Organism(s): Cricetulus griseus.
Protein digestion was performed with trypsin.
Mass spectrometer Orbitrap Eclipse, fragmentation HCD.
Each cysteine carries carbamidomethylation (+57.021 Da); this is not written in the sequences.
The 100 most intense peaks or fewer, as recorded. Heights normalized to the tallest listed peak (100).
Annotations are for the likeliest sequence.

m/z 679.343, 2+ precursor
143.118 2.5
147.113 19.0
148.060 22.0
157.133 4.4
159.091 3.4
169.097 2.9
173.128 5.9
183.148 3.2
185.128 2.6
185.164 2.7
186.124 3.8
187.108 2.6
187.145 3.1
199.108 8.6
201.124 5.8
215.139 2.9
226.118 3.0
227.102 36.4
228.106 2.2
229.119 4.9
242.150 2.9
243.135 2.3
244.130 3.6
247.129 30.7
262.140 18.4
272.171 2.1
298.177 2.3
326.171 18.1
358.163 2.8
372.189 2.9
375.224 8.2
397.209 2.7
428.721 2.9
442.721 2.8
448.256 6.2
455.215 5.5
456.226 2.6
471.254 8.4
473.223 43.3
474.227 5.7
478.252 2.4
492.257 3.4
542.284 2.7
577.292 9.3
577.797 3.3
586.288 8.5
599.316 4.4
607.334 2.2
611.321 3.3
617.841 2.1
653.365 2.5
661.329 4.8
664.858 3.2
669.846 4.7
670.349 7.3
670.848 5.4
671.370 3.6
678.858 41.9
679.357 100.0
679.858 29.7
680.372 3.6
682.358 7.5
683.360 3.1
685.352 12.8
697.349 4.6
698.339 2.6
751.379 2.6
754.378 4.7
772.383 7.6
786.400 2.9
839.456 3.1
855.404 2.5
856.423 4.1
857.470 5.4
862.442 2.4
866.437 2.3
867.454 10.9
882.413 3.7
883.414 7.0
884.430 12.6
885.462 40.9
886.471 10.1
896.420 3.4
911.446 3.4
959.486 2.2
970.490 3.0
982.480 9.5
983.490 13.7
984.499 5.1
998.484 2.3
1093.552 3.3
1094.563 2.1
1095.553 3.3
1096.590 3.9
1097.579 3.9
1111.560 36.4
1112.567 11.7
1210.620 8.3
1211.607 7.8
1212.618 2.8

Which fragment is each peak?
y1 +E at 148.060, y2 +V at 247.129, y4 +PE at 473.223, b2 +GK at 186.124, b4 +AD at 372.189, b5 +V at 471.254, b6 +D at 586.288, b7 +V at 685.352, b8 +S at 772.383, b9 +L at 885.462, b11 +PE at 1111.560, b12 +V at 1210.620, y2-H2O at 229.119, y3-H2O at 358.163, y4-H2O at 455.215, b2-NH3 at 169.097, b8-H2O at 754.378, b9-H2O at 867.454, b11-H2O at 1093.552, a9 at 857.470, p-H2O++ at 670.349, internal-SL-CO at 173.128, internal-VS at 187.108, internal-PE-CO at 199.108, internal-SL at 201.124, internal-PE at 227.102, internal-SLP at 298.177, internal-PEV at 326.171, internal-PE iso1 at 228.106, y4 iso1 at 474.227, p-H2O++ iso1 at 670.848, b9 iso1 at 886.471, b11-H2O iso1 at 1094.563, b11 iso1 at 1112.567

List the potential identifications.
GKADVDVSLPEVE - confident, 99%

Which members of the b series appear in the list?
b2, b4, b5, b6, b7, b8, b9, b11 and b12.

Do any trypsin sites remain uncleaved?
Yes; the enzyme missed 1, after K2.

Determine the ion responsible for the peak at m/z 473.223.
Ion y4 is the peak at m/z 473.223: the last 4 residues (PEVE), charge 1+.

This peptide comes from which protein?
Neuroblast differentiation-associated protein AHNAK isoform X20 (Ahnak, A0A9J7GVT0), residues 1463 to 1475.